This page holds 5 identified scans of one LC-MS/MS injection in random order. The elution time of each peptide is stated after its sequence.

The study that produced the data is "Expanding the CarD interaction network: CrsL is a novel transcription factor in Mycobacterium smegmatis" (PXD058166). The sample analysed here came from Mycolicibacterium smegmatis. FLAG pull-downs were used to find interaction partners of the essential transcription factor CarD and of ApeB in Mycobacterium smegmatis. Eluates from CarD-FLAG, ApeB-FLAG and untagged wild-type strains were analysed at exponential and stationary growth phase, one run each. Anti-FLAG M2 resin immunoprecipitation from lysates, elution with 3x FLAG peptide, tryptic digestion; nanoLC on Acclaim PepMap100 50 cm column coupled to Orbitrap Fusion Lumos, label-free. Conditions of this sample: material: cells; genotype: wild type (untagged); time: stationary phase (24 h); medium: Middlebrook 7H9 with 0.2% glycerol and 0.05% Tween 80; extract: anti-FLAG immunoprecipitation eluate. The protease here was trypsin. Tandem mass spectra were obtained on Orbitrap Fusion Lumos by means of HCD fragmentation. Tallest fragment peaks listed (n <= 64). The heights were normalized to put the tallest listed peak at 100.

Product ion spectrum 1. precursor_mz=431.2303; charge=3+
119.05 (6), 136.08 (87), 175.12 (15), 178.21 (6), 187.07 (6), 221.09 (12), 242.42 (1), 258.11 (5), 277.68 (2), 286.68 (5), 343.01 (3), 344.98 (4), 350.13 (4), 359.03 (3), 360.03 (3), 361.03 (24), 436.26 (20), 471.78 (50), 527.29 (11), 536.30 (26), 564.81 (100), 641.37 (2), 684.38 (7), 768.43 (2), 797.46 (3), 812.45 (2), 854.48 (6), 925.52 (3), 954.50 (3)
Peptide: YGEAGLEQLRR (confident, 99%)
What each peak is: 136.08 immonium Y; 175.12 y1; 187.07 int GE; 221.09 b2; 258.11 int EQ; 286.68 y4²⁺; 350.13 b3; 436.26 y7²⁺; 471.78 y8²⁺; 527.29 y9-H2O²⁺; 536.30 y9²⁺; 564.81 y10²⁺; 684.38 y5-NH3; 797.46 y6-NH3; 854.48 y7-NH3; 925.52 y8-NH3
Eluted at 23.4 min

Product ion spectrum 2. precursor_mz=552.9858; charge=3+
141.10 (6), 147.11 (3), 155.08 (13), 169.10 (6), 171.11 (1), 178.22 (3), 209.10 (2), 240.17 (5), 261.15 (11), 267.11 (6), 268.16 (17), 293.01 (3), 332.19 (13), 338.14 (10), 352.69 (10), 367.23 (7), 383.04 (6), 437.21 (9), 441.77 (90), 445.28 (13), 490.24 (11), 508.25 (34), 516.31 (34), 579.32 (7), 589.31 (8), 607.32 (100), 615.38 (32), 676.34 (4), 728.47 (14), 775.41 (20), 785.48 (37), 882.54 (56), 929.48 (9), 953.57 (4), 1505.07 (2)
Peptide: EHAVAVPAPGLVAIAGGK (confident, 99%)
What each peak is: 141.10 int PA-CO; 147.11 y1; 155.08 int PG; 169.10 int PA; 171.11 int AV; 209.10 int HA; 261.15 y3; 267.11 b2; 268.16 int AVP; 332.19 y4; 338.14 b3; 352.69 b7²⁺; 367.23 int VAVP; 437.21 b4; 441.77 y10²⁺; 445.28 y5; 490.24 b5-H2O; 508.25 b5; 516.31 y6; 579.32 a6; 589.31 b6-H2O; 607.32 b6; 615.38 y7; 728.47 y8; 775.41 b8; 785.48 y9; 882.54 y10; 929.48 b10; 953.57 y11
Eluted at 39.6 min

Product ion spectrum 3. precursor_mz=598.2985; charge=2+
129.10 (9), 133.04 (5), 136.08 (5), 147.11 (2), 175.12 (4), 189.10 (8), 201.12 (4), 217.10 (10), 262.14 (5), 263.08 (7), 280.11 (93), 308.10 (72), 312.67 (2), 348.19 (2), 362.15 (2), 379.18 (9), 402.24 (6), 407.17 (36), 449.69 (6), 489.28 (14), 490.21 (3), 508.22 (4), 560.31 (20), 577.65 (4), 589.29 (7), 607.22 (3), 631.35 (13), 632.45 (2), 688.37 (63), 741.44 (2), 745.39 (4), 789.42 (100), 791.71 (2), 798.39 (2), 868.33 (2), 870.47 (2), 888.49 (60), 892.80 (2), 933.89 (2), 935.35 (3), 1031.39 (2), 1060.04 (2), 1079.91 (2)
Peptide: C[Carbamidomethyl]FVTGAASGIGR (confident, 99%)
What each peak is: 133.04 a1; 175.12 y1; 201.12 int VT; 280.11 a2; 308.10 b2; 348.19 int FVT; 379.18 a3; 402.24 y4; 407.17 b3; 489.28 y5; 490.21 b4-H2O; 508.22 b4; 560.31 y6; 589.29 p-H2O²⁺; 631.35 y7; 688.37 y8; 789.42 y9; 870.47 y10-H2O; 888.49 y10
Eluted at 29.5 min

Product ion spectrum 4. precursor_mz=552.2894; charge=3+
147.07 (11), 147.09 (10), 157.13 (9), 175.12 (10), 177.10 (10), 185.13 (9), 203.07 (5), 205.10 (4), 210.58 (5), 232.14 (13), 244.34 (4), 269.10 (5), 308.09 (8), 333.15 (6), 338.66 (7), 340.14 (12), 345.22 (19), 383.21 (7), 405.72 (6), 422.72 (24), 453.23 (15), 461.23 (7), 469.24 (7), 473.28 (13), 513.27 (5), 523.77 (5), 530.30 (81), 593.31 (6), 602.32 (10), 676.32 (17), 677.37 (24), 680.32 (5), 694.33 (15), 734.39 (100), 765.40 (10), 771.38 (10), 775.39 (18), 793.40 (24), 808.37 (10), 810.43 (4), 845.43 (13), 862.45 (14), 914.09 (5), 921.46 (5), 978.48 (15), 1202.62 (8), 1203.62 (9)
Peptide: IAMHPGSVQGFGQLGR (confident, 99%)
What each peak is: 157.13 a2; 175.12 y1; 177.10 int GF-CO; 185.13 b2; 205.10 int GF; 232.14 y2; 269.10 int MH; 333.15 int QGF; 338.66 b7-H2O²⁺; 340.14 int AMH; 345.22 y3; 453.23 b4; 461.23 b9²⁺; 469.24 int PGSVQ; 473.28 y4; 513.27 y5-NH3; 530.30 y5; 676.32 b7-H2O; 677.37 y6; 694.33 b7; 734.39 y7; 765.40 a8; 771.38 y15²⁺; 775.39 b8-H2O; 793.40 b8; 845.43 y8-NH3; 862.45 y8; 921.46 b9; 978.48 b10; 1202.62 y12; 1203.62 y12 isotope
Eluted at 33.7 min

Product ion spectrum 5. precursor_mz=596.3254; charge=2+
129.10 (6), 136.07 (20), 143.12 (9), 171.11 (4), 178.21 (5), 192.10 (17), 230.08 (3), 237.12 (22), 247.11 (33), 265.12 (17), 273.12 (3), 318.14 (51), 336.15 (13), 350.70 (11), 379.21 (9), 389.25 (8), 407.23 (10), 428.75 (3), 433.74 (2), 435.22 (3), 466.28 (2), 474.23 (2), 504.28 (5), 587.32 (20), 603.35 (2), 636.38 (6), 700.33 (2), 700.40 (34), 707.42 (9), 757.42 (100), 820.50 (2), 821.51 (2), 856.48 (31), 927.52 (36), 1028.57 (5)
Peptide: YTAVGPVDITR (probable, 90%)
What each peak is: 136.07 immonium Y; 143.12 int AV-CO; 171.11 int AV; 237.12 a2; 247.11 b2-H2O; 265.12 b2; 318.14 b3-H2O; 336.15 b3; 350.70 y6²⁺; 379.21 y7²⁺; 389.25 y3; 407.23 a4; 428.75 y8²⁺; 435.22 b4; 474.23 b5-H2O; 504.28 y4; 587.32 p-H2O²⁺; 603.35 y5; 700.40 y6; 757.42 y7; 856.48 y8; 927.52 y9; 1028.57 y10
Eluted at 34.0 min